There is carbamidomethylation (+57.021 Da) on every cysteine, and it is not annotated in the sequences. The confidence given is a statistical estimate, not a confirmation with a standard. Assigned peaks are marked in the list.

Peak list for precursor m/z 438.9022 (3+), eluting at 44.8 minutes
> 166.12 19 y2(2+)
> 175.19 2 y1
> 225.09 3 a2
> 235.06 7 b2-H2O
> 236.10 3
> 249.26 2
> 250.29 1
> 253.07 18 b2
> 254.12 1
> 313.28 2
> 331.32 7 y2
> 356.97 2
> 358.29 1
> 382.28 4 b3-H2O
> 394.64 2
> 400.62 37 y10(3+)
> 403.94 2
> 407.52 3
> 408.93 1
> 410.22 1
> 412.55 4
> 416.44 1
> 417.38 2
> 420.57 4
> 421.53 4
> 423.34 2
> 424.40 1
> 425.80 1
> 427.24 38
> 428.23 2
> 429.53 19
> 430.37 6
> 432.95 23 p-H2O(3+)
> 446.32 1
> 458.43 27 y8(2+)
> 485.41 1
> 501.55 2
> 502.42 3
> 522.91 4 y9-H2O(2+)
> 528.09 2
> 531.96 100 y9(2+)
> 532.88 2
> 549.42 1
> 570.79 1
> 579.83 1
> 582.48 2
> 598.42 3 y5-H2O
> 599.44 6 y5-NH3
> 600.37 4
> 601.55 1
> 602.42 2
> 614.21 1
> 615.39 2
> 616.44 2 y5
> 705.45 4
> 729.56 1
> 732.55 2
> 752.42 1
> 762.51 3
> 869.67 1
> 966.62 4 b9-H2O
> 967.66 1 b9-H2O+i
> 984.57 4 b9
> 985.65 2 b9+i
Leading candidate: DHFTVVAVDRR
Assignment confidence: 99%
Modifications: none
Share of listed intensity explained: 65%
Cleavages seen: 6 of 10
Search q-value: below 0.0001
Neutral mass: 1313.685 Da
Residues the ladder does not order: T4-V6, A7-D9

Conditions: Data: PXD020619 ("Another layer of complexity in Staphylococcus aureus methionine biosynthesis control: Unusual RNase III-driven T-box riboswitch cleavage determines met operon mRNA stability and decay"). The sample is from Staphylococcus aureus subsp. aureus str. Newman. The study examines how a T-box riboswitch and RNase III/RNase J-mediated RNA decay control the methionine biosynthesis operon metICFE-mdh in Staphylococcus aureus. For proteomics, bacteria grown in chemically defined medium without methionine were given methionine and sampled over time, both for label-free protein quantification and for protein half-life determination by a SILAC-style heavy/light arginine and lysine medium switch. Digestion of the proteins employed trypsin. The technique used to fragment the peptides was CID. Fragments were measured at unit resolution, so match them within 0.5 m/z.